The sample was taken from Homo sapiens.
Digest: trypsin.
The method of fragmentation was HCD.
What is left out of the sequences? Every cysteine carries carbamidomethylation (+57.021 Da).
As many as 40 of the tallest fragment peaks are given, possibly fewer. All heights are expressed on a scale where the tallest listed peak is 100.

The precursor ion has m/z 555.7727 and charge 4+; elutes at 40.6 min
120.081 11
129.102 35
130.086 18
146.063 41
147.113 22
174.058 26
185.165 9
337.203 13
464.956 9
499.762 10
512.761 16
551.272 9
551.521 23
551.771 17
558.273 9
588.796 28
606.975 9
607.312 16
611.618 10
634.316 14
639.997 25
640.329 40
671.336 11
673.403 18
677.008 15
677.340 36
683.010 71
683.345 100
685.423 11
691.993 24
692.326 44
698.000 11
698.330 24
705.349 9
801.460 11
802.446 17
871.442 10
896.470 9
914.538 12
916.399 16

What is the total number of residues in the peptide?
Length: 19 residues.

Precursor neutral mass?
2219.062 Da; that is (m/z − 1.00728) times 4.

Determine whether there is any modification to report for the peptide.
Yes, this peptide has acetylation on the N-terminus.

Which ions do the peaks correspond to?
- y1 +K, 147.11
- y6, 673.40
- y6^2, 337.20
- y7 +E, 802.45
- y11^2, 588.80
- y16^3, 606.98
- y17^3 +V, 640.00
- y18^3 +E, 683.01
- b1 +[+42.0106]-M, 174.06
- b4 +EVR, 558.27
- b7 +WGD, 916.40
- b18^3, 691.99
- y1-18, 129.10
- y1-17, 130.09
- y10-17^2, 551.77
- a1, 146.06
- precursor-17^4, 551.52
- y16^3+i, 607.31
- y17^3+i, 640.33
- y18^3+i, 683.35
- b18^3+i, 692.33

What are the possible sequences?
[+42.0106]-MEVRWGDKGSTEEGARLEK
Reliability: 0.99

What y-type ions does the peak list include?
y1, y6, y7, y11, y16, y17 and y18.

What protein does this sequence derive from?
Anthrax toxin receptor 2 (ANTXR2, P58335), residues 392 to 410.

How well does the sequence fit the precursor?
-1.1 ppm, based on a calculated m/z of 555.7733.

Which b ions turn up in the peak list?
b1, b4, b7 and b18.